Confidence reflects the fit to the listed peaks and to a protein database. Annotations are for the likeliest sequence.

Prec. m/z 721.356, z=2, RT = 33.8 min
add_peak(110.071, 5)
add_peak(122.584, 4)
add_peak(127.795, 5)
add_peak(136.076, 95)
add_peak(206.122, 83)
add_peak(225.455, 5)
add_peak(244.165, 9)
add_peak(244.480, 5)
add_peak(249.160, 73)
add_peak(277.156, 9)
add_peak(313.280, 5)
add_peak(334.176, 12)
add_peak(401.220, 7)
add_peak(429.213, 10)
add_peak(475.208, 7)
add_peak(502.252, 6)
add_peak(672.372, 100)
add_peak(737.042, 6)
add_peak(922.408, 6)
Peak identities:
244.165  y2 +PK
672.372  y6
277.156  b2 +YI
334.176  b3 +G
249.160  a2
429.213  int PPSF
136.076  Imm-Y
Hits:
#1 YIGASYDPPSFPK, 90%
PTMs: none
Formula: C69H96N14O20
Calculated monoisotopic mass: 1440.6925 Da
Bonds covered: 4 of 12
From protein: ABC transporter (ATP-binding protein) (PF0881, Q8U2F5)
Protein positions: 73-85
Protein's organism: Pyrococcus furiosus
Measured neutral mass: 1440.697 Da

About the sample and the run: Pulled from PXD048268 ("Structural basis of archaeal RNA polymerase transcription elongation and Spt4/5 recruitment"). Sample from Pyrococcus furiosus. Sample conditions: strain: HisOnly; material: His-tag affinity eluate from cell lysate; genotype: plasmid expressing 6xHis-tag only; treatment: pulldown bait: His-tag only (control); time: 12 hours growth; medium: half-strength SME with yeast extract, peptone, pyruvate; setting: 95 °C, anaerobic. Cleavage enzyme: trypsin. Spectrometer: Q Exactive HF.